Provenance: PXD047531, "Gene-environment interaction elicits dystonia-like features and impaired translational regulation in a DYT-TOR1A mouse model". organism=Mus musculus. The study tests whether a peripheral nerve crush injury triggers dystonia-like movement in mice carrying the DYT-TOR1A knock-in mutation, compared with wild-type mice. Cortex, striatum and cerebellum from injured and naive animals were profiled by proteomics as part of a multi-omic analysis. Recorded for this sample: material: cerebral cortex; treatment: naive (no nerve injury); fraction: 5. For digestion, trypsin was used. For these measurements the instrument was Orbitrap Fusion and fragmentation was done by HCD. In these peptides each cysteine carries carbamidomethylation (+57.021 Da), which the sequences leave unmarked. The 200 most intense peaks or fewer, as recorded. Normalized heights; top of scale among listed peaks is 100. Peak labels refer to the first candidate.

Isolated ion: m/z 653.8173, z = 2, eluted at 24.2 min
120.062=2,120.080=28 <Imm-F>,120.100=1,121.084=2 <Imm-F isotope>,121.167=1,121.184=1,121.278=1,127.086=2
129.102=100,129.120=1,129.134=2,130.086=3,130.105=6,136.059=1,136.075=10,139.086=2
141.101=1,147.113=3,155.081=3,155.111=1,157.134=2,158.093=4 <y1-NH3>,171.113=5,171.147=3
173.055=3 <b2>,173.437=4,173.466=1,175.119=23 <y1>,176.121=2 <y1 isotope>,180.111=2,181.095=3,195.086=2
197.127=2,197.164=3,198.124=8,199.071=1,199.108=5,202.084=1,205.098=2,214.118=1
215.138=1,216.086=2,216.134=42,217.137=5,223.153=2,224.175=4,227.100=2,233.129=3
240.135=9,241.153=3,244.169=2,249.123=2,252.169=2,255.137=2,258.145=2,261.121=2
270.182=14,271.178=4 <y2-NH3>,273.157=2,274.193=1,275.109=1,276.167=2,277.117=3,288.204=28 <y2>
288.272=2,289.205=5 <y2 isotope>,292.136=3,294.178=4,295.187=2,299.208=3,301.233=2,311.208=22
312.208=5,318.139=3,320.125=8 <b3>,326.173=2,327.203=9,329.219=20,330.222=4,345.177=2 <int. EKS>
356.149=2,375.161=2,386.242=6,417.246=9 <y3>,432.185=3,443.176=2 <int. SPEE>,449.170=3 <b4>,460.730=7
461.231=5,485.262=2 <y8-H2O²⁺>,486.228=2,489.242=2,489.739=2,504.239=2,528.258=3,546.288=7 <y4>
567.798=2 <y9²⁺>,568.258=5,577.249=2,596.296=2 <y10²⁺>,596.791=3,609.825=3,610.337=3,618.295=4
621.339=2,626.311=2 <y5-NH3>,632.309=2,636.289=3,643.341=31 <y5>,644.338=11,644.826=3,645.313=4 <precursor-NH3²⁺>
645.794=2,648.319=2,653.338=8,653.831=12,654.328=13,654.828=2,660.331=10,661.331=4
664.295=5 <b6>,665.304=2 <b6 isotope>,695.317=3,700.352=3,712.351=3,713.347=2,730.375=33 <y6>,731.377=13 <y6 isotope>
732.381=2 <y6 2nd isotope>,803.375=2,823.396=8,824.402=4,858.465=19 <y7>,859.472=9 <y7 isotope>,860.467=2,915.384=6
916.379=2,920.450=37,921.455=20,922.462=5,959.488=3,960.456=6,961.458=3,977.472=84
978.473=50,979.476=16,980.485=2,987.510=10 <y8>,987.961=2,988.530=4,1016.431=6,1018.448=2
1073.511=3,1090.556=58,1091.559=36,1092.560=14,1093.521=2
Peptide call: DGFEKSPEELR
Match confidence: very high, 99%
Chemical formula: C56H87N15O21
Intensity explained: 23%
Cleavages seen: 10 of 10
Protein: Thiosulfate sulfurtransferase (Tst, P52196)
Protein positions: 220-230
Observed mass: 1305.620 Da
Stretches of unproven order: none